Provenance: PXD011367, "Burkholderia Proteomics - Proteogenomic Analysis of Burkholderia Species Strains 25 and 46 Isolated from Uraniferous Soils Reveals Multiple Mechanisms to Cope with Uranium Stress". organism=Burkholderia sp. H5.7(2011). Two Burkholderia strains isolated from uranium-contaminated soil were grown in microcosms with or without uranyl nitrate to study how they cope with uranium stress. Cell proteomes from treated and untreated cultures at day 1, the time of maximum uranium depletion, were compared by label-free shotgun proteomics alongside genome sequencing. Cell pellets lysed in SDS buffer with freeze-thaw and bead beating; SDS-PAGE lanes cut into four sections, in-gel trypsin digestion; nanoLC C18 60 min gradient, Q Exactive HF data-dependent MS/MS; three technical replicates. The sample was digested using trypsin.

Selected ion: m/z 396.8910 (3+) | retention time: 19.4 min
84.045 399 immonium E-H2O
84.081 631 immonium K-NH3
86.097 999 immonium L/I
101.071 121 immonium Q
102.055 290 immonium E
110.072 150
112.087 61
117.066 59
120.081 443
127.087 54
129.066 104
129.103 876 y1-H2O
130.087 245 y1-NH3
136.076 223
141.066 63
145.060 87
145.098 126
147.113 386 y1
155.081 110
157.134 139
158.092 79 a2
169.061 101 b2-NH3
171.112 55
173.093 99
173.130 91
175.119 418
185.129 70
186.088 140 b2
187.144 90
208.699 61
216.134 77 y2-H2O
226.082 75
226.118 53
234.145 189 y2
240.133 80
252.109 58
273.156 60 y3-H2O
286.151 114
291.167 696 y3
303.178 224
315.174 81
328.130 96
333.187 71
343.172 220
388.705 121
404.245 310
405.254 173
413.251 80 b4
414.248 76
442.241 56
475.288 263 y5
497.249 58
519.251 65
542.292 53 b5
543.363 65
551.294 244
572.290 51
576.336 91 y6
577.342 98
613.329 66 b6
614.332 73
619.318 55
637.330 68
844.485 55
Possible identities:
#1 GQKVEATAIGSK (prob. 0.99)
Formula: C50H89N15O18; Intensity explained: 53%; Backbone bonds with an ion: 8 of 11; Precursor neutral mass: 1187.651 Da; Residues the ladder does not order: G1-Q2, K3-V4, A8-I9